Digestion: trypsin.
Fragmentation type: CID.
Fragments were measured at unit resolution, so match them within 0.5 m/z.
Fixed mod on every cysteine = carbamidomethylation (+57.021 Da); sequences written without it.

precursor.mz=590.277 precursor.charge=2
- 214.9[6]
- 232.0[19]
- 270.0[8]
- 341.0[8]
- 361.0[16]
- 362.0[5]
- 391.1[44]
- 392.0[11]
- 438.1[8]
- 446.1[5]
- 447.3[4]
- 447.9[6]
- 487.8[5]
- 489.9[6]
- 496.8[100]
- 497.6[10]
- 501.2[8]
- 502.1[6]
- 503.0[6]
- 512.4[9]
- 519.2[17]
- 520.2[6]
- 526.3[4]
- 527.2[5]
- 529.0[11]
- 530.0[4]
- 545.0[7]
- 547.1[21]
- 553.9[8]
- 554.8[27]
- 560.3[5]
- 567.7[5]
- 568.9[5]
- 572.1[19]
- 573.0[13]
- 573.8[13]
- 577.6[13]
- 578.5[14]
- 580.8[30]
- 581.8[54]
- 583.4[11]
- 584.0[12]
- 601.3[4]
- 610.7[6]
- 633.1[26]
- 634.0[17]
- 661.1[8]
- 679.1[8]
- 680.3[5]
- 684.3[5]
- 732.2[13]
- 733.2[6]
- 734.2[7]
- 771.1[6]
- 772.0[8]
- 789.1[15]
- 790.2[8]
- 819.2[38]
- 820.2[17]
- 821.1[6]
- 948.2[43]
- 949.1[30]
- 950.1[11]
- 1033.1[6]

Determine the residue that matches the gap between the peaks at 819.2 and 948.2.
Delta = 129.0; match: glutamate (E) (residue mass 129.0).

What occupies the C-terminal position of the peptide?
Lysine (K).

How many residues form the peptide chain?
10 amino acid residues.

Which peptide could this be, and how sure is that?
ACESVNQPFK
Confidence: 0.99

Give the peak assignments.
y3 = 391.1, y8 = 948.2, y7 = 819.2, y8 13C = 949.1, p-18^2+ = 580.8, y9^2+ = 554.8, y5 = 633.1, b5 = 547.1, b2 = 232.0, y4 = 519.2, y7 13C = 820.2, b3 = 361.0, b7 = 789.1, y6 = 732.2, y3 13C = 392.0, b5-18 = 529.0, b6 = 661.1, b7 13C = 790.2, y4-18 = 501.2, y6 13C = 733.2, y4 13C = 520.2, b9 = 1033.1, b4 = 447.9, b7-18 = 771.1, b3 13C = 362.0, b5-18 13C = 530.0

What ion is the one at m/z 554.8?
m/z 554.8 is labelled y9^2+, which refers to the last 9 residues (CESVNQPFK), charge 2+.

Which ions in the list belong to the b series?
b2, b3, b4, b5, b6, b7 and b9.